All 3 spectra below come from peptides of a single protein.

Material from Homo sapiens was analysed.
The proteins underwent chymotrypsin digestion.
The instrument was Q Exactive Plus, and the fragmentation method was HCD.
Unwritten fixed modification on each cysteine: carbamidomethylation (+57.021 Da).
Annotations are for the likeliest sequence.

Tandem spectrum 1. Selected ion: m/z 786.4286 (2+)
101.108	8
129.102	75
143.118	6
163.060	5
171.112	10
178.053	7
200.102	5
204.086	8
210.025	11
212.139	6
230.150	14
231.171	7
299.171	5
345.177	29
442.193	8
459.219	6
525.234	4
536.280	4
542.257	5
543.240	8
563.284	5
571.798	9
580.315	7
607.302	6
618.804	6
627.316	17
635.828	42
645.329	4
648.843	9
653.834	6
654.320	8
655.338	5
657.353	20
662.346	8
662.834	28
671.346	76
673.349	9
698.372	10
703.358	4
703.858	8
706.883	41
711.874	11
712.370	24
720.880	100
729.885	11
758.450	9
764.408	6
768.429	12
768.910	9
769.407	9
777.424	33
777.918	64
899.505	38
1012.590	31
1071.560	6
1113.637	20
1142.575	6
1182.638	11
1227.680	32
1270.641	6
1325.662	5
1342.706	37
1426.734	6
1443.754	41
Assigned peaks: y2 = 231.171; y8 = 899.505; y9 = 1012.590; y10 = 1113.637; y11 = 1227.680; y12 = 1342.706; y13 = 1443.754; b2 = 230.150; b3 = 345.177; b4 = 459.219; b6 = 673.349; b9 = 1071.560; b9^2+ = 536.280; b10^2+ = 571.798; b11 = 1270.641; b11^2+ = 635.828; b12^2+ = 671.346; b13^2+ = 720.880; y7-17 = 768.429; y13-17 = 1426.734; b2-18 = 212.139; b4-17 = 442.193; b5-18 = 542.257; b5-17 = 543.240; b6-18 = 655.338; b10-17^2+ = 563.284; b11-17^2+ = 627.316; b12-18^2+ = 662.346; b12-17^2+ = 662.834; b13-18^2+ = 711.874; b13-17^2+ = 712.370; a1 = 101.108; precursor-18^2+ = 777.424; precursor-17^2+ = 777.918; internal AV-28 = 143.118; internal AV = 171.112; internal AQ = 200.102; internal QAV = 299.171
Candidate sequences: {"KTDNTLNQRAQAVL": 0.99}

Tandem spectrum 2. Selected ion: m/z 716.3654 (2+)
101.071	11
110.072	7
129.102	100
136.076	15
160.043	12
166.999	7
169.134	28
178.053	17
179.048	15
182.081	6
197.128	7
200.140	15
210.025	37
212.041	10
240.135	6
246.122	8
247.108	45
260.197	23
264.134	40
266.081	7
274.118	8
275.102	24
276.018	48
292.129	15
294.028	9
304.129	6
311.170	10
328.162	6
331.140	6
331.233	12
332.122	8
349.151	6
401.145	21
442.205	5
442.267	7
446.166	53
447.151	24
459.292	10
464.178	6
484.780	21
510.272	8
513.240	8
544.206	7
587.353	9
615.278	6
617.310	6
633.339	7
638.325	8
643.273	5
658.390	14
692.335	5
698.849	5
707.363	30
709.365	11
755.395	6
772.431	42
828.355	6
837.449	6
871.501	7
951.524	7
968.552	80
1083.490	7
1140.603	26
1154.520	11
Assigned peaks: y2 = 260.197; y3 = 331.233; y4 = 459.292; y5 = 587.353; y6 = 658.390; y7 = 772.431; y8 = 871.501; y9 = 968.552; y9^2+ = 484.780; y11 = 1140.603; b2 = 292.129; b3 = 349.151; b4 = 464.178; y4-17 = 442.267; y9-17 = 951.524; b2-18 = 274.118; b2-17 = 275.102; b3-18 = 331.140; b3-17 = 332.122; b4-18 = 446.166; b4-17 = 447.151; b5-17 = 544.206; b6-17 = 643.273; b8-17 = 828.355; b10-18 = 1083.490; b11-18 = 1154.520; a1 = 101.071; a2 = 264.134; precursor-18^2+ = 707.363; internal PV-28 = 169.134; internal PV = 197.128; internal AK = 200.140; internal PVN = 311.170; internal AQQ = 328.162; internal NAQQ = 442.205; internal PVNAQQ = 638.325; immonium Y = 136.076
Candidate sequences: {"QYGDPVNAQQAKL": 0.99}

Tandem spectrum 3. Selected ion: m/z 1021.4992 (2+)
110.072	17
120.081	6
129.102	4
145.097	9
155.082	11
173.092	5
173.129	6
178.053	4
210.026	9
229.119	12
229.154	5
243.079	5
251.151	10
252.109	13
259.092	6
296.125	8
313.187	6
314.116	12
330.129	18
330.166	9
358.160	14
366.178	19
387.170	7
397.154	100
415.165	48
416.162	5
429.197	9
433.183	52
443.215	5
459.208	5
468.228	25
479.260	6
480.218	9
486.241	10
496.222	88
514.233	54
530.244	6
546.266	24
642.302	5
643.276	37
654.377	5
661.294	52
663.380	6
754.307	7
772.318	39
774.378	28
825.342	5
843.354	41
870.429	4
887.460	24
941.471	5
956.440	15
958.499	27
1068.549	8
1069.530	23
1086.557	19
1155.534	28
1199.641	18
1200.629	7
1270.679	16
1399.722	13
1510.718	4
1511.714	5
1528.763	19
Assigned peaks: y2 = 296.125; y3 = 433.183; y4 = 546.266; y5 = 661.294; y6 = 774.378; y7 = 887.460; y8 = 958.499; y9 = 1086.557; y10 = 1199.641; y11 = 1270.679; y12 = 1399.722; y13 = 1528.763; b2 = 243.079; b3 = 314.116; b4 = 415.165; b5 = 514.233; b6 = 643.276; b7 = 772.318; b8 = 843.354; b9 = 956.440; b11 = 1155.534; y7-17 = 870.429; y8-17 = 941.471; y9-18 = 1068.549; y9-17 = 1069.530; b4-18 = 397.154; b5-18 = 496.222; b7-18 = 754.307; b8-18 = 825.342; a4 = 387.170; a5 = 486.241; internal AT-28 = 145.097; internal AT-18 = 155.082; internal AT = 173.092; internal VE = 229.119; internal LH = 251.151; internal HN = 252.109; internal EE = 259.092; internal AIQ = 313.187; internal EEA = 330.129; internal TVE = 330.166; internal VEE = 358.160; internal DLH = 366.178; internal VEEA = 429.197; internal EEAI = 443.215; internal TVEE = 459.208; internal IDLH = 479.260; internal DLHN = 480.218; immonium H = 110.072
Candidate sequences: {"[Gln->pyro-Glu]-QMATVEEAIQALIDLHNY": 0.99}

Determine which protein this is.
Polypyrimidine tract-binding protein 2 (PTBP2, Q9UKA9).

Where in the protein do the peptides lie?
KTDNTLNQRAQAVL (137-150), QYGDPVNAQQAKL (224-236), QMATVEEAIQALIDLHNY (497-514).

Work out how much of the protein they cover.
45 of 531 amino acid residues (8%).